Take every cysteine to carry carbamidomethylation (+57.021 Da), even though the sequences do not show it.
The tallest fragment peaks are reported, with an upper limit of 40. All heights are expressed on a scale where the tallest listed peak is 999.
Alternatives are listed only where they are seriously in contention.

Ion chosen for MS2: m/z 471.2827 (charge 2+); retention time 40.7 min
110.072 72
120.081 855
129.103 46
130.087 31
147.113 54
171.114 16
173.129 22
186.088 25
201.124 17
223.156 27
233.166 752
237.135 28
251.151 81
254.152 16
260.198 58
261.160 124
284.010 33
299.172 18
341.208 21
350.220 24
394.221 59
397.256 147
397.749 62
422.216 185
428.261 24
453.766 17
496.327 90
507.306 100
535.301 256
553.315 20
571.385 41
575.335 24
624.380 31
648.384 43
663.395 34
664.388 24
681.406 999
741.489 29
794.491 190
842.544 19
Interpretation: FLGQVHLK
Probability: 99%
Modified residues: none
Precursor mass error: +1.5 ppm
Share of listed intensity explained: 83%
Bond coverage: 7 of 7
From protein: Calpain-5 (CAPN5, O15484)
Position in protein: 591-598
Organism: Homo sapiens
Observed mass: 940.551 Da
Peak identities:
110.072 72 immonium H
120.081 855 immonium F
129.103 46 y1-H2O+
130.087 31 y1-NH3+
147.113 54 y1+
171.114 16 internal LG
173.129 22 unassigned
186.088 25 internal GQ
201.124 17 unassigned
223.156 27 internal HL-CO
233.166 752 a2+
237.135 28 internal VH
251.151 81 internal HL
254.152 16 unassigned
260.198 58 y2+
261.160 124 b2+
284.010 33 unassigned
299.172 18 internal LGQ
341.208 21 y6++
350.220 24 internal VHL
394.221 59 unassigned
397.256 147 y3+
397.749 62 y7++
422.216 185 internal GQVH
428.261 24 unassigned
453.766 17 unassigned
496.327 90 y4+
507.306 100 unassigned
535.301 256 unassigned
553.315 20 unassigned
571.385 41 unassigned
575.335 24 unassigned
624.380 31 y5+
648.384 43 unassigned
663.395 34 unassigned
664.388 24 unassigned
681.406 999 y6+
741.489 29 unassigned
794.491 190 y7+
842.544 19 unassigned

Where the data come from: Organism: Homo sapiens. Fragmentation mode: HCD.